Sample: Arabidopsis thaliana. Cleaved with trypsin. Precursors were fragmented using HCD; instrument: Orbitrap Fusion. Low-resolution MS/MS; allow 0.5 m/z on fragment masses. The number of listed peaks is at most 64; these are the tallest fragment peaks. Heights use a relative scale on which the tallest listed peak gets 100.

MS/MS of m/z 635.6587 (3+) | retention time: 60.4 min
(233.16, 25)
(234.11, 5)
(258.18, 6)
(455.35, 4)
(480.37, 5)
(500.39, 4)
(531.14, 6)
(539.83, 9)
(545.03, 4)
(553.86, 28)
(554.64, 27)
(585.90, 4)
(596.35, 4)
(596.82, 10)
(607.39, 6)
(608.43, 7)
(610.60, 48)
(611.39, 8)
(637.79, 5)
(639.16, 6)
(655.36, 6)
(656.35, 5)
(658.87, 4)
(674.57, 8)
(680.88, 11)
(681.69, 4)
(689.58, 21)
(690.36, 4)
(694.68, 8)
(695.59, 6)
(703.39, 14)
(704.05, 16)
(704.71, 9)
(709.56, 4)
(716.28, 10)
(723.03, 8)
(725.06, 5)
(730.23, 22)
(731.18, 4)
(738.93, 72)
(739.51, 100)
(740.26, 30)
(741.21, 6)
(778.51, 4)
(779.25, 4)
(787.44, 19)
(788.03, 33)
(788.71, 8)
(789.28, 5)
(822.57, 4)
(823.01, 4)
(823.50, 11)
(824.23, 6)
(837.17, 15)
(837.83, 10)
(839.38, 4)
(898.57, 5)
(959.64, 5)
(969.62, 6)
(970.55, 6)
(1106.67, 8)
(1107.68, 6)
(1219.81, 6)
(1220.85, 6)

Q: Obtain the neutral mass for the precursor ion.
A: Result 1903.954 Da; calc: (m/z − 1.00728) × 3.

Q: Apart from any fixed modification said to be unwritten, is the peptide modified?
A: No.

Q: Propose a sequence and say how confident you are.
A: VGTLFHQDAHLWAPVVD (confident, 99%)

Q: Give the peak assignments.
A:
233.16: y2+
258.18: b3+
553.86: b10++
610.60: b11++
655.36: b6+
694.68: y12++ or b12-H2O++
703.39: b12++
730.23: b13-H2O++ or b13-NH3++
738.93: b13++
787.44: b14++
837.17: b15++
898.57: b8+
969.62: b9+
1106.67: b10+
1107.68: b10+ iso1
1219.81: b11+

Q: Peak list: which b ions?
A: b3, b6, b8, b9, b10, b11, b12, b13, b14 and b15.